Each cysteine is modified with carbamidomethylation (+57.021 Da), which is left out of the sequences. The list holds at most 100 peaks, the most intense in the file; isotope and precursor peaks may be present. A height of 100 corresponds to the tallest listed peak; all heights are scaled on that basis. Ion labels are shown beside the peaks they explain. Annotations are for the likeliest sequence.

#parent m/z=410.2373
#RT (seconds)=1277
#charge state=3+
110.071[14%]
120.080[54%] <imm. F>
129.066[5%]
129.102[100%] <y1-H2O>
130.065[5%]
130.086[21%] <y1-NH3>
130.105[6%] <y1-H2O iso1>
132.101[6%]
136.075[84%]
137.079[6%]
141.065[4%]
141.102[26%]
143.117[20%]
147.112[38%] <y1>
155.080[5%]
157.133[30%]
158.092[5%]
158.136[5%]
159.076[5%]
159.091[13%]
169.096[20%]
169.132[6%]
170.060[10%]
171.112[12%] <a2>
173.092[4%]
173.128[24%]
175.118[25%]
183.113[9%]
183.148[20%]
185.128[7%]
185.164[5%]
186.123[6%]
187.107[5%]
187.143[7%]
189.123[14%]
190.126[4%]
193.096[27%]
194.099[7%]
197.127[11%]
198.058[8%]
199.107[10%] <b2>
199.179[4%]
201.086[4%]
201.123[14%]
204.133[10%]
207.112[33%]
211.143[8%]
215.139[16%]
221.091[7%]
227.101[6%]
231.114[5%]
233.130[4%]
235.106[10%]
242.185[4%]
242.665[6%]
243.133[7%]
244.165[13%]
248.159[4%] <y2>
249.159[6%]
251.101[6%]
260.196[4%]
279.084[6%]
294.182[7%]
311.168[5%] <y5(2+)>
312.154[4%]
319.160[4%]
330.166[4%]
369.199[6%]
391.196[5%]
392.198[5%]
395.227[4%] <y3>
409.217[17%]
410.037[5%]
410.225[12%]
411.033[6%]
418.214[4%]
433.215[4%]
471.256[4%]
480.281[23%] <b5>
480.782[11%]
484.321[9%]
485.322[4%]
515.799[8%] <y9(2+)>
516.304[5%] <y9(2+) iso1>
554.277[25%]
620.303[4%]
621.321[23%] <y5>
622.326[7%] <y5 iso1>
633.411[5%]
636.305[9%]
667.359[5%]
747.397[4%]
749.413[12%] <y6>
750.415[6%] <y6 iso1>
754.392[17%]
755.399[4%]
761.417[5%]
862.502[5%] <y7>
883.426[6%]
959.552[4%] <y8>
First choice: TPAPIKPEFTK [confident, 99%]
Elemental formula: C58H93N13O16 | Bond coverage: 8 of 10 | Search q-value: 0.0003 | Precursor neutral mass: 1227.690 Da

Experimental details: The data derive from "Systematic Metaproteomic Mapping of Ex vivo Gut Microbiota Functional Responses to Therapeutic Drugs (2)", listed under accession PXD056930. Experimental condition: organism: human gut metagenome; material: feces (ex vivo cultured gut microbiota). Digest: trypsin. MS instrument: Orbitrap Exploris 480 | fragmentation: HCD.